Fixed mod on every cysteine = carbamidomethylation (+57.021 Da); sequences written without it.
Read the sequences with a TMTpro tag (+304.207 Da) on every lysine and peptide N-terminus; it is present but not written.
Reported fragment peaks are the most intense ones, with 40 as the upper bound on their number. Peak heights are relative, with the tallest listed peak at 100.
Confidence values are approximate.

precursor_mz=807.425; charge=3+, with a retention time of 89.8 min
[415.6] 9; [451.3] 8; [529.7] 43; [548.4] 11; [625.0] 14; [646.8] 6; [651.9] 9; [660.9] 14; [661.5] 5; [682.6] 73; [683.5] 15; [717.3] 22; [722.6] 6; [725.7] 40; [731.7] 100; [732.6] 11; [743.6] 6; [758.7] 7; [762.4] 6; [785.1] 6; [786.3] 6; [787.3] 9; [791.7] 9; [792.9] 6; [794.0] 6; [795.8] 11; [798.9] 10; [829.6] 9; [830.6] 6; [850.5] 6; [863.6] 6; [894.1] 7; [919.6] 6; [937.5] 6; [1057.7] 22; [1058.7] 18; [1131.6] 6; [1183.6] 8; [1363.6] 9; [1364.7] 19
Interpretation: WLHCMTDDPPTTKPL (confidence 80%)
Neutral mass: 2419.253 Da
Annotation: b4^2 451.3; y7^2 529.7; b7^2 625.0; y3 661.5; b8^2 682.6; b13^3 731.7; y4 762.4; y5 863.6; y7 1057.7; y7 iso1 1058.7; b8 1363.6

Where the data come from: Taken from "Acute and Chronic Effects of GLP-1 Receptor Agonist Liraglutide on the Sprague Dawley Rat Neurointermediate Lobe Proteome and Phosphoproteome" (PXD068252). Sample organism: Rattus norvegicus. Experimental condition: material: neurointermediate lobe of pituitary; strain: Sprague Dawley; fraction: 10. The sample was digested using trypsin. The peptide ions were fragmented by CID; the mass spectrometer was Orbitrap Fusion Lumos. MS2 resolution: low (0.5 m/z tolerance).